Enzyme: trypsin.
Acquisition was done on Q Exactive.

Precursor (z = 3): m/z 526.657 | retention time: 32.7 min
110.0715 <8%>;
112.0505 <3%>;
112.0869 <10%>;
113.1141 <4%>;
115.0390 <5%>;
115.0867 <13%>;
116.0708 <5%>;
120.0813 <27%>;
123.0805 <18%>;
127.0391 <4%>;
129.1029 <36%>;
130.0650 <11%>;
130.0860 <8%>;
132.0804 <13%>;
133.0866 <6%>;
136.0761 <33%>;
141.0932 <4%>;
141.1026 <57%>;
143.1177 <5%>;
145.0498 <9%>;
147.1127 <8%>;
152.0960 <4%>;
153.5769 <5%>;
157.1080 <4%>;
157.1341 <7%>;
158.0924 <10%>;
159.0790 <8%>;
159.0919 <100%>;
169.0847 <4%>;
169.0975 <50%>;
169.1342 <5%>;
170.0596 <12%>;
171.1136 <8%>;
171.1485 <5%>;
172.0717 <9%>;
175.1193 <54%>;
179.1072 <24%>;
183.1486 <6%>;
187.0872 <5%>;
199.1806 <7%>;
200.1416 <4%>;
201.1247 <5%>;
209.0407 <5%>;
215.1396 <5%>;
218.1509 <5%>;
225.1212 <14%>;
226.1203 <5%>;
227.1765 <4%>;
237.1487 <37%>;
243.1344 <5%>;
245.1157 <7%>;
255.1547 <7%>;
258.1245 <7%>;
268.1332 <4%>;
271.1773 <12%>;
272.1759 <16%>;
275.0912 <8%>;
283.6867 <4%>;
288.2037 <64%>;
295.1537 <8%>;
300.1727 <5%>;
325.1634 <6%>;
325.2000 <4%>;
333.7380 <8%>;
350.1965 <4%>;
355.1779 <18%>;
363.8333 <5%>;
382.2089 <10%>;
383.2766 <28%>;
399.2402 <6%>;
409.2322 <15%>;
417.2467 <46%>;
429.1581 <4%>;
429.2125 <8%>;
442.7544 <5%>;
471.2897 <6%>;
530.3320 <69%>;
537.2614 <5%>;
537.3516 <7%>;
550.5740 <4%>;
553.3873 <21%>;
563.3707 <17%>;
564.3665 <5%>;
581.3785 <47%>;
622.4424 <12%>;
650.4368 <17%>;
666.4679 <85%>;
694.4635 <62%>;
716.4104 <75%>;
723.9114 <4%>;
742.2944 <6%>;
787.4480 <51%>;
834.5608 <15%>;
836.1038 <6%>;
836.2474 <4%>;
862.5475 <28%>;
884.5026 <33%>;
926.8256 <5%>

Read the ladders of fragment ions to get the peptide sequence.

The 3+ precursor at m/z 526.657 corresponds to a neutral mass of 1576.949 Da.

Reading the y ions from the C-terminus, with water plus a proton (19.018) as the start:
y1 175.1193: +156.1015 = R
y2 288.2037: +113.0844 = L/I
y3 417.2467: +129.0430 = E
y4 530.3320: +113.0853 = L/I
y5 716.4104: +186.0784 = W
y6 787.4480: +71.0376 = A
y7 884.5026: +97.0546 = P
Subtract the last y ion from the whole peptide (MH+): 693.45 = a gap of unknown composition

Here is the b series, read from the N-terminus and starting from a proton (1.007):
b2 227.1765: +226.1692 = possibly L/I + L/I
b3 383.2766: +156.1001 = R
b5 581.3785: +198.1019 = a gap (could be P + T, in either order)
b6 694.4635: +113.0850 = L/I
b8 862.5475: +168.0840 = a gap (could be A + P, in either order)

What the steps support is [226.1692 Da]R[198.1019 Da]LPAWLELR; they leave the rest open. Read L as L or I.

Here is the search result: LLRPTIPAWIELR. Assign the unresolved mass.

226.1692: LL, 226.168 by calculation
198.1019: PT, 198.100 by calculation
Whole peptide: calculated 1576.945 Da, measured 1576.949.

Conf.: 99%
Peak identities: 175.1193: y1, 288.2037: y2, 417.2467: y3, 530.3320: y4, 716.4104: y5, 787.4480: y6, 884.5026: y7, 442.7544: y7^2, 227.1765: b2, 383.2766: b3, 581.3785: b5, 694.4635: b6, 862.5475: b8, 157.1080: y1-H2O, 158.0924: y1-NH3, 271.1773: y2-NH3, 399.2402: y3-H2O, 350.1965: y5-NH3^2, 563.3707: b5-H2O, 199.1806: a2, 553.3873: a5, 666.4679: a6, 834.5608: a8, 141.1026: internal PA-CO, 169.0975: internal PA, 215.1396: internal TI, 243.1344: internal IE, 258.1245: internal AW, 272.1759: internal WI-CO, 300.1727: internal WI, 355.1779: internal PAW, 429.2125: internal WIE, 112.0869: imm R-NH3, 159.0919: imm W